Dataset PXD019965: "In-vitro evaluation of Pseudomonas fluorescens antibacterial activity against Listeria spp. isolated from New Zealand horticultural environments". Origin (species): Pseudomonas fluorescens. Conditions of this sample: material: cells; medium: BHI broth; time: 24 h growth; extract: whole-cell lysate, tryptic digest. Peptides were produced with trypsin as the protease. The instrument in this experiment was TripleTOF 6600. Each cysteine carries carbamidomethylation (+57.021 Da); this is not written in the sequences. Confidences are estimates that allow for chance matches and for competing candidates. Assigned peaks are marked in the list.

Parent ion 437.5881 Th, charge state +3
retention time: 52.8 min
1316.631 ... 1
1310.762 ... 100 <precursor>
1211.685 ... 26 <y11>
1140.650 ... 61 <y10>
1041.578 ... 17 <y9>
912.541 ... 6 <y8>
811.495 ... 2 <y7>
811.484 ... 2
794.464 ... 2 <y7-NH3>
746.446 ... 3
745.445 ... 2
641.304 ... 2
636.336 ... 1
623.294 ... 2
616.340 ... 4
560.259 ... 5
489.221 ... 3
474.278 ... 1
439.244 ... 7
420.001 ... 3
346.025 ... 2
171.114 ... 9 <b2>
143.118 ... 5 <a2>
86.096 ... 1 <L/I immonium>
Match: VAVETPVNLGRR (prob. 90%)
Mods: none
Explained intensity: 86%
Backbone bonds with an ion: 5 of 11
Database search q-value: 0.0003
Taxon: Pseudomonas fluorescens
Measured neutral mass: 1309.742 Da